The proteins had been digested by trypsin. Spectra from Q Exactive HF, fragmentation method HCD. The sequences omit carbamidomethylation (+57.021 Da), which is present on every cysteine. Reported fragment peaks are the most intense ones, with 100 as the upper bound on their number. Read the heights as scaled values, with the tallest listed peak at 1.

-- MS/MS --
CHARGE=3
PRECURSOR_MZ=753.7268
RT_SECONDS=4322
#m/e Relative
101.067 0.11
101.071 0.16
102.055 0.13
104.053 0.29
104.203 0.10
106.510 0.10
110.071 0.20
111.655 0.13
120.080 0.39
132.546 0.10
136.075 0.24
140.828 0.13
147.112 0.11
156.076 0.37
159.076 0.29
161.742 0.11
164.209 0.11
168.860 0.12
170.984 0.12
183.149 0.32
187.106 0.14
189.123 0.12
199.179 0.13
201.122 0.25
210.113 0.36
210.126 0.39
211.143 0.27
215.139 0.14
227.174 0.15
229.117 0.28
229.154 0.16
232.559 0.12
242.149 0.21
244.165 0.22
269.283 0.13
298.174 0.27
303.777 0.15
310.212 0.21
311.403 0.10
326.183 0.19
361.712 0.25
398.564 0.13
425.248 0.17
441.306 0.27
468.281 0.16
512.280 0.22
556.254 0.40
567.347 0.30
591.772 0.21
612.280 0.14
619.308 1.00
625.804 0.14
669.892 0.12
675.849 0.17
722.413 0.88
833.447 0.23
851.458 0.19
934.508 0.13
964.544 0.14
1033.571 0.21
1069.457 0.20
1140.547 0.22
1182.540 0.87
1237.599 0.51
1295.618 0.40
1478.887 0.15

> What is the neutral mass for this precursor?
That works out to 2258.159 Da: (m/z − 1.00728) × 3.

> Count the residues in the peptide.
Length: 21 residues.

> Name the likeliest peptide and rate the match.
LPDHVSFEEGALLEPLSVAVH, 0.99

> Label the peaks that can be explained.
{"y1": 156.076, "y3": 326.183, "y4": 425.248, "y5": 512.280, "y7": 722.413, "y7^2": 361.712, "y8": 851.458, "y9": 964.544, "b2": 211.143, "b10^2": 556.254, "b11": 1182.540, "b11^2": 591.772, "b12": 1295.618, "y8-H2O": 833.447, "a2": 183.149, "a3": 298.174, "internal GAL": 242.149, "internal PLSVA": 468.281, "internal PLSVAV": 567.347, "imm(E)": 102.055, "imm(H)": 110.071, "imm(F)": 120.080}

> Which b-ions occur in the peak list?
b2, b10, b11 and b12.

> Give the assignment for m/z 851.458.
Ion: y8. m/z: 851.458. Corresponds to the last 8 residues (EPLSVAVH), charge 1+.

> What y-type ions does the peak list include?
y1, y3, y4, y5, y7, y8 and y9.

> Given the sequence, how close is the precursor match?
Computed m/z 753.7267, giving +0.1 ppm error.